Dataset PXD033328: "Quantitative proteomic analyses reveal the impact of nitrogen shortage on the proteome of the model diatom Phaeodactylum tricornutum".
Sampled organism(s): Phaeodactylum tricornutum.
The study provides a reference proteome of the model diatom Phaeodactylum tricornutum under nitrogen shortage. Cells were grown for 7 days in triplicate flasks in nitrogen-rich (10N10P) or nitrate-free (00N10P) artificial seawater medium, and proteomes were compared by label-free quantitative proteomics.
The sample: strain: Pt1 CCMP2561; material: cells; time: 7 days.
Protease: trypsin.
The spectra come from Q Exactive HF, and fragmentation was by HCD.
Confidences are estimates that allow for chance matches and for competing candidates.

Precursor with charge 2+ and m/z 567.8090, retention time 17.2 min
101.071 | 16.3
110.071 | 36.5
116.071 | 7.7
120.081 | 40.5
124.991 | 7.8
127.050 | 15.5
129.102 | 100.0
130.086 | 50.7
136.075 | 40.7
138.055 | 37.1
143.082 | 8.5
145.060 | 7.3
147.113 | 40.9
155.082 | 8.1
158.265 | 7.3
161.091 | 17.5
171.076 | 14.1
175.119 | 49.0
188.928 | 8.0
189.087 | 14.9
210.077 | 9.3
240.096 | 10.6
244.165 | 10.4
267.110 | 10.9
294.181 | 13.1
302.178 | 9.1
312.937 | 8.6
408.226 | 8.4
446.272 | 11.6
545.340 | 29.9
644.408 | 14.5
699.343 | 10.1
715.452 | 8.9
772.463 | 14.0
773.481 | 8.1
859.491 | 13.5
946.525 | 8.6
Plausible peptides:
  TSSSGAVVATVR 99%
Molecular formula: C46H83N15O18; Precursor mass error: -0.5 ppm; Intensity explained: 27%; Protein's organism: Phaeodactylum tricornutum; Precursor neutral mass: 1133.603 Da
Marked peaks: 161.091 is a2, 171.076 is b2-H2O, 175.119 is y1, 189.087 is b2, 446.272 is y4, 545.340 is y5, 644.408 is y6, 715.452 is y7, 772.463 is y8, 859.491 is y9, 946.525 is y10